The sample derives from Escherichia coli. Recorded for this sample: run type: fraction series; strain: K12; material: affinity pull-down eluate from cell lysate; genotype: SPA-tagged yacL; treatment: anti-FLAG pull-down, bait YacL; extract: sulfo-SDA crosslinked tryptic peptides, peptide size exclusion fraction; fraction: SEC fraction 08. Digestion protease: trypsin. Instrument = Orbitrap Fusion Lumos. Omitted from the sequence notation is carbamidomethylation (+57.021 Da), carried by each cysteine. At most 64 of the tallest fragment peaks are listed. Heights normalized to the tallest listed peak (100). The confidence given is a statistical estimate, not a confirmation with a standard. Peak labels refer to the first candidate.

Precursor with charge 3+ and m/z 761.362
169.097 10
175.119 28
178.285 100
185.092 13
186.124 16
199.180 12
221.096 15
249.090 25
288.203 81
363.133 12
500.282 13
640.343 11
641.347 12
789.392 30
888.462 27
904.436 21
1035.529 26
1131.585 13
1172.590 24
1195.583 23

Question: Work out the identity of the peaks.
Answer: 169.097 int. AP, 175.119 y1, 185.092 b2-CH4SO, 221.096 a2, 249.090 b2, 288.203 y2, 363.133 b3, 500.282 y4, 640.343 y6-H2O, 789.392 y7, 888.462 y8, 1035.529 y9, 1172.590 y10

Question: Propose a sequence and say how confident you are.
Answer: M[+15.9949]TNLNYQQTHFVMSAPDIR - near certain

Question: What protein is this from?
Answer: Probable GTP-binding protein EngB (engB, Q8X8H0), residues 1 to 19.